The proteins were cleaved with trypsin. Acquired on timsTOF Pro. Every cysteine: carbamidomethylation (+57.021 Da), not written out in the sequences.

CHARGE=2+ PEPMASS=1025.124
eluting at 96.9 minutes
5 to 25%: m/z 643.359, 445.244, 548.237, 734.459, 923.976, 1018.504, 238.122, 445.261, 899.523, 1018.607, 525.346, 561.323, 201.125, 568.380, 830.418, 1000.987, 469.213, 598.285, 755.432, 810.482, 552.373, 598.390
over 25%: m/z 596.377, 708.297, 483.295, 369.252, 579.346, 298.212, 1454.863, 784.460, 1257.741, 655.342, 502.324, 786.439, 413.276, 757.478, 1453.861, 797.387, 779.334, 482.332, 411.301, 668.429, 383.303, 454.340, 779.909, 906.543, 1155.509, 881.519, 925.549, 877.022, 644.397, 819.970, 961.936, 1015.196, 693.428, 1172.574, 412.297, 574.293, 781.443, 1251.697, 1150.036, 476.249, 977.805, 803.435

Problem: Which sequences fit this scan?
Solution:
  IAIIANPVNSTVVIAAEILK [confident, 99%]

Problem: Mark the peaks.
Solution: 502.324 [y4], 644.397 [y6], 757.478 [y7], 1257.741 [y12], 1453.861 [y14], 784.460 [y15++], 819.970 [y16++], 298.212 [b3], 411.301 [b4], 482.332 [b5], 596.377 [b6], 693.428 [b7], 906.543 [b9], 579.346 [b6-NH3], 383.303 [a4], 454.340 [a5], 568.380 [a6], 369.252 [int AIIA], 413.276 [int TVVI], 1454.863 [y14 isotope]

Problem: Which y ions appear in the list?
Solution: y4, y6, y7, y12, y14, y15 and y16.

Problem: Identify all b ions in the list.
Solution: b3, b4, b5, b6, b7 and b9.